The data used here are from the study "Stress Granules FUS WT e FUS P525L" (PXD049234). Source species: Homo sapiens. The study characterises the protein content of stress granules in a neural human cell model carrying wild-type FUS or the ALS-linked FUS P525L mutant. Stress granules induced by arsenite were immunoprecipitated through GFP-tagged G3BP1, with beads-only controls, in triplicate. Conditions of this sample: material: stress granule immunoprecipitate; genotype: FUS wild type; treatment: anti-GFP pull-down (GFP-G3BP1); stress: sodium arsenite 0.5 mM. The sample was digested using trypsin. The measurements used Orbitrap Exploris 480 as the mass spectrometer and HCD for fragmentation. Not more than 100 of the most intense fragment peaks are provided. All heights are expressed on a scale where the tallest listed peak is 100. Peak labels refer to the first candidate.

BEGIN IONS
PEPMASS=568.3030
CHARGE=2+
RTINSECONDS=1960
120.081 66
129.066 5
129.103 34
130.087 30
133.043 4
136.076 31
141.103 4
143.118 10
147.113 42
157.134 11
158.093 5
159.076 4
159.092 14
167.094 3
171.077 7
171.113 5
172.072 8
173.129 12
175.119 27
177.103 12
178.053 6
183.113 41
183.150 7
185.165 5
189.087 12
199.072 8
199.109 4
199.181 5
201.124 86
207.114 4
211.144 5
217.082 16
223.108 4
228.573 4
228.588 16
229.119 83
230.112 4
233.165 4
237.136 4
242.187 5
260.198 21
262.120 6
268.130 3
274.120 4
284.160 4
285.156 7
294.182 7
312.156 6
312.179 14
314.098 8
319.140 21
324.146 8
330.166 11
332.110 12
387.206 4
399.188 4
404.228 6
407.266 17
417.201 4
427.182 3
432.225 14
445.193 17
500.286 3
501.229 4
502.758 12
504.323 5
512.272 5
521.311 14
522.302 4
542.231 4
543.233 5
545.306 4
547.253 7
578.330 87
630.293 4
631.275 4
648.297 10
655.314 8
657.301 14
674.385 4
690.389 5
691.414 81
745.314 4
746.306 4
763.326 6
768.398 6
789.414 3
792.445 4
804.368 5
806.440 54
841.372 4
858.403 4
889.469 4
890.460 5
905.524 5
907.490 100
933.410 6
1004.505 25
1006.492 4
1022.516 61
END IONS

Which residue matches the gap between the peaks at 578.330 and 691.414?
Between the peaks lies a gap of 113.084, matching leucine or isoleucine (L/I), for which the residue mass is 113.084.

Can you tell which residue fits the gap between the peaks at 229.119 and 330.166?
The gap comes to 101.047. The residue that fits is threonine (T), residue mass 101.048.

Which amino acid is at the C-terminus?
Lysine (K).

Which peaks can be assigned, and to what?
{"y1 +K": 147.113, "y2 +L": 260.198, "y3 +F": 407.266, "y4 +N": 521.311, "y5 +G": 578.330, "y6 +I": 691.414, "y7 +D": 806.440, "y8 +T": 907.490, "y9 +D": 1022.516, "b2 +LD": 229.119, "b3 +T": 330.166, "b4 +D": 445.193, "y1-H2O": 129.103, "y1-NH3": 130.087, "y2-H2O": 242.187, "y6-NH3": 674.385, "y7-NH3": 789.414, "y8-NH3": 890.460, "y9-H2O": 1004.505, "y9-H2O 2+": 502.758, "b3-H2O": 312.156, "b4-H2O": 427.182, "b8-H2O": 858.403, "a2": 201.124, "a4": 417.201, "int IG-CO": 143.118, "int IG": 171.113, "int GN": 172.072, "int DT-CO": 189.087, "int DT-H2O": 199.072, "int DT": 217.082, "int NF": 262.120, "int IGN": 285.156, "int DTD-H2O": 314.098, "int GNF": 319.140, "int DTD": 332.110, "int IGNF": 432.225, "F immonium": 120.081}

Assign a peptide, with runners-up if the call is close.
LDTDIGNFLK
Confidence: firm
Alternative assignments: nothing close

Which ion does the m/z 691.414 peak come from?
The peak at m/z 691.414 is assigned to y6, which represents the last 6 residues (IGNFLK), charge 1+.

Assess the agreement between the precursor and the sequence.
Theoretical m/z = 568.3033, thus error = -0.6 ppm.

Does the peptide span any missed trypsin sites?
Zero.

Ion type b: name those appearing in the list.
b2, b3 and b4.